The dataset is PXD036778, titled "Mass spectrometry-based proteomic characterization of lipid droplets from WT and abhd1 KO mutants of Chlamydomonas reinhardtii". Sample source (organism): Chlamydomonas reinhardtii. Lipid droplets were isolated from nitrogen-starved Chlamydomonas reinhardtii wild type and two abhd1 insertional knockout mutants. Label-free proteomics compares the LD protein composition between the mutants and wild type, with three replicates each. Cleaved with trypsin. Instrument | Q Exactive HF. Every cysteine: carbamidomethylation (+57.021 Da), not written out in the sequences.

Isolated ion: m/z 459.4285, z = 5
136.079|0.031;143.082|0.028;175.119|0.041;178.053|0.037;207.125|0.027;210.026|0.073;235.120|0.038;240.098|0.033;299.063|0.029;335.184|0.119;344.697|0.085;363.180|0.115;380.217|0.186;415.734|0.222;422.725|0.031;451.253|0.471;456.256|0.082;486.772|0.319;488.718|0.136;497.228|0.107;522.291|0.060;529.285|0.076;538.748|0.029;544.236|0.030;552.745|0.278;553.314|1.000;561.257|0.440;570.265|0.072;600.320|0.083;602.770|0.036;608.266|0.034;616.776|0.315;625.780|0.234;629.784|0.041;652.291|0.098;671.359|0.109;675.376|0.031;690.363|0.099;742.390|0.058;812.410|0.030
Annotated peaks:
y9 2+ 451.253
y10 2+ 486.772
b10-H2O 2+ 616.776
b9-H2O 2+ 552.745
b10 2+ 625.780
y8 2+ 415.734
y7 2+ 380.217
b8-H2O 2+ 488.718
y6-NH3 671.359
b11-H2O 2+ 652.291
y6 2+ 344.697
y5-NH3 600.320
y4-NH3 529.285
y11 2+ 522.291
y1 175.119
b2-H2O 240.098
int. AA 143.082
Proposed sequence: EQEGHRQEQQAAAAAAASQRR
Conf.: very likely, 90%
Modified residues: none
Molecular formula: C90H149N37O34
Precursor mass error: -0.3 ppm
Bond coverage: 7 of 20
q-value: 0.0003
Protein: AB hydrolase-1 domain-containing protein (CHLRE_06g278119v5, A0A2K3DNW7)
Residues whose order the peaks leave open: E1-Q10, A16-R20